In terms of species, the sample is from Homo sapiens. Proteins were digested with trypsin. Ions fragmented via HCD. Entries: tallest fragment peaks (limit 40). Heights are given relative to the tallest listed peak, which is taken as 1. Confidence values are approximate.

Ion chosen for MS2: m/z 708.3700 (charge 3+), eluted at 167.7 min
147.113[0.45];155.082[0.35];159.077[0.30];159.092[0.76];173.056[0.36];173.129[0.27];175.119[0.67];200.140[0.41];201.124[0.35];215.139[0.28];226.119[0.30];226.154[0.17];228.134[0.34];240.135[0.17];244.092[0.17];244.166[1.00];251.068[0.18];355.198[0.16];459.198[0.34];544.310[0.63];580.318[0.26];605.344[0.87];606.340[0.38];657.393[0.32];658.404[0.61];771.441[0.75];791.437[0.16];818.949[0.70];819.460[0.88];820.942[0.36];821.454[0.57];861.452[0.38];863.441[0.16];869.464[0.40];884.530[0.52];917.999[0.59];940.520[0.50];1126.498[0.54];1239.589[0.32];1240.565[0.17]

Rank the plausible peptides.
* N[+0.9840]GAGWGPEREAIINLATQPK: 99%

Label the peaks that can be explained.
147.113 [y1], 155.082 [int. GP], 159.092 [immonium W], 173.056 [b2], 226.119 [int. QP], 226.154 [y2-H2O], 228.134 [y4-H2O^2], 244.092 [b3], 244.166 [y2], 355.198 [y3-NH3], 544.310 [y5], 657.393 [y6], 771.441 [y7], 818.949 [y15^2], 884.530 [y8], 940.520 [y17^2], 1126.498 [b11], 1239.589 [b12]